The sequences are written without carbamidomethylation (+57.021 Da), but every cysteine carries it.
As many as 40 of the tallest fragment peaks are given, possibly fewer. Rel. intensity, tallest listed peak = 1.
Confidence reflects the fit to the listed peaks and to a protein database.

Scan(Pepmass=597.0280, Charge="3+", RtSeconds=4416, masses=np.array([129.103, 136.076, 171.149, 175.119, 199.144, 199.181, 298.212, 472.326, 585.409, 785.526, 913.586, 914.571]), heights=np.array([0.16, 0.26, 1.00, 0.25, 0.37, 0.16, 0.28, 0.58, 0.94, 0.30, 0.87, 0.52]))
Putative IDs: {"VVVYSNTIQSIIAIIR": "highly likely, 90%"}
Mods: none | Calculated mass: 1788.0509 Da | Intensity explained: 85% | Cleavages seen: 7 of 15 | From protein: Guanine nucleotide-binding protein G(i) subunit alpha-3 (Gnai3, Q9DC51) | Position in protein: 71-86
Interpreted peaks:
  175.119 y1
  472.326 y4
  585.409 y5
  785.526 y7
  913.586 y8
  199.144 b2
  298.212 b3
  171.149 a2
  136.076 immonium Y

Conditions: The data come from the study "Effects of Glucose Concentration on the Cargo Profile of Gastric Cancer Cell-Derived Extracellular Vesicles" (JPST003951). Organism(s): Mus musculus. Conditions of this sample: strain: GAN-KP gastric cancer cells; material: extracellular vesicles from conditioned medium. The digesting enzyme was trypsin. The mass spectrometer used for acquisition was Q Exactive.